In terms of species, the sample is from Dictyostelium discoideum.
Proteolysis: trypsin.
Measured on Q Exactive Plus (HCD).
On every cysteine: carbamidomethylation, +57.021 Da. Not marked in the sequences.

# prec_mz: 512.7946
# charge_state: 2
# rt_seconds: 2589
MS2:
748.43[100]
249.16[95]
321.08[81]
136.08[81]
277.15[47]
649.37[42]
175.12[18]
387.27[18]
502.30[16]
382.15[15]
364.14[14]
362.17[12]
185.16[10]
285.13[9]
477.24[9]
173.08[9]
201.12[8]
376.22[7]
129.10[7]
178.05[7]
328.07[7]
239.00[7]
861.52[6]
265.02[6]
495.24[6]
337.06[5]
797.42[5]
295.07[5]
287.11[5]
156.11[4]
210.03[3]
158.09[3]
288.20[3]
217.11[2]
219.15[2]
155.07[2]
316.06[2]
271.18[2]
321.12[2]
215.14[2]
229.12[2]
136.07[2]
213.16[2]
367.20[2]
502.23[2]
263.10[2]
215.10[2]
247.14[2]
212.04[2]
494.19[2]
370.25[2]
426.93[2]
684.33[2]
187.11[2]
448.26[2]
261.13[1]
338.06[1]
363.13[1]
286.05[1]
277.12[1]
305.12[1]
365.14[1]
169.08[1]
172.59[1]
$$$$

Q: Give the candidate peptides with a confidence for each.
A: YIVFDVIR
Probability correct: 99%
Not ruled out: nothing close

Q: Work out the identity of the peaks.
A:
mz,ion
136.08,immonium Y
158.09,y1-NH3
175.12,y1
185.16,IV-CO internal
187.11,DV-CO internal
213.16,IV internal
215.10,DV internal
219.15,VF-CO internal
247.14,VF internal
249.16,a2
263.10,FD internal
271.18,y2-NH3
277.15,b2
288.20,y2
362.17,VFD internal
370.25,y3-NH3
376.22,b3
387.27,y3
502.30,y4
649.37,y5
748.43,y6
861.52,y7